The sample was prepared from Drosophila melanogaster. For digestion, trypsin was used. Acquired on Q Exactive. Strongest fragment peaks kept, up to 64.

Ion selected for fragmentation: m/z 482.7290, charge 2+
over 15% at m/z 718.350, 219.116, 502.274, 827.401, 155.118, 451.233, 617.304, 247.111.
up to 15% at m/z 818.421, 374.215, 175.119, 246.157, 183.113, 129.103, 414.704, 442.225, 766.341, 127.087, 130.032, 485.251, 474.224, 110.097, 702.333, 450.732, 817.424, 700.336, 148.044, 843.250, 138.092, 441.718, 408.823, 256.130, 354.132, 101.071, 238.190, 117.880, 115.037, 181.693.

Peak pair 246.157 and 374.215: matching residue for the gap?
The interval measures 128.058 and matches glutamine (Q), residue mass 128.059.

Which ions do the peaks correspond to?
101.071 = imm. Q, 175.119 = y1, 183.113 = b2-CH4SO, 219.116 = a2, 246.157 = y2, 247.111 = b2, 374.215 = y3, 450.732 = prec-CH4SO^2+, 485.251 = y4-NH3, 502.274 = y4, 617.304 = y5, 700.336 = y6-H2O, 718.350 = y6, 817.424 = y7

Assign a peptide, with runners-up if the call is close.
M(ox)VTDQQAR
Confidence in the match: confident

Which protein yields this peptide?
Dynein axonemal heavy chain 7 (Dhc36C, A0A6H2EJG3), residues 564 to 571.

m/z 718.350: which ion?
The ion observed at m/z 718.350 is y6. It represents the last 6 residues (TDQQAR), charge 1+.

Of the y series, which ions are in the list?
y1, y2, y3, y4, y5, y6 and y7.